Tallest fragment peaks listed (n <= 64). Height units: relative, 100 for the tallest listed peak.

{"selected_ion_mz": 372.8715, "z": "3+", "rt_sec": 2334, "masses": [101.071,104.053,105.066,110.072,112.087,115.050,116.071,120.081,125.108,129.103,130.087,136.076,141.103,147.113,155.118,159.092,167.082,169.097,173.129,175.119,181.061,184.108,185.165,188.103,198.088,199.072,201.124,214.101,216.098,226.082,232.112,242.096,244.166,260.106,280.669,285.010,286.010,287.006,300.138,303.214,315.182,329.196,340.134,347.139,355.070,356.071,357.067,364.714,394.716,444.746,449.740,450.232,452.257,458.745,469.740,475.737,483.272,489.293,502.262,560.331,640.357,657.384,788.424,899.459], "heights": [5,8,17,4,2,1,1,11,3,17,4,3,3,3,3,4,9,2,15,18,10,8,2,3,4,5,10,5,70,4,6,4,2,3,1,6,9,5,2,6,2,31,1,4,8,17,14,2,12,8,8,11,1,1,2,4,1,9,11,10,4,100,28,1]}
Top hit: LSQMPAWKR
P(correct): 99%
Precursor error: +1.5 ppm
Intensity explained: 66%
Species: Homo sapiens
Precursor neutral mass: 1115.593 Da
Labelled peaks: imm Q at 101.071, imm M at 104.053, imm R-NH3 at 112.087, int PA-CO at 141.103, imm W at 159.092, int PA at 169.097, a2 at 173.129, y1 at 175.119, int SQ-CO at 188.103, int SQ-H2O at 198.088, b2 at 201.124, int SQ at 216.098, int QM-CO at 232.112, int QM at 260.106, y4^2 at 280.669, int MPA at 300.138, y2 at 303.214, int WK at 315.182, y5^2 at 329.196, int SQM at 347.139, y6^2 at 394.716, y7-NH3^2 at 450.232, y7^2 at 458.745, int PAWK at 483.272, y3 at 489.293, y8^2 at 502.262, y4 at 560.331, y5-NH3 at 640.357, y5 at 657.384, y6 at 788.424, y7-NH3 at 899.459

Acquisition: The origin of the sample is Homo sapiens. Sample conditions: strain: K562; material: cytoplasmic fraction; extract: total protein; method: nanoLC-MS/MS Q Exactive Plus, data-dependent; fraction: unfractionated. Protease: trypsin. The spectra were recorded with HCD fragmentation.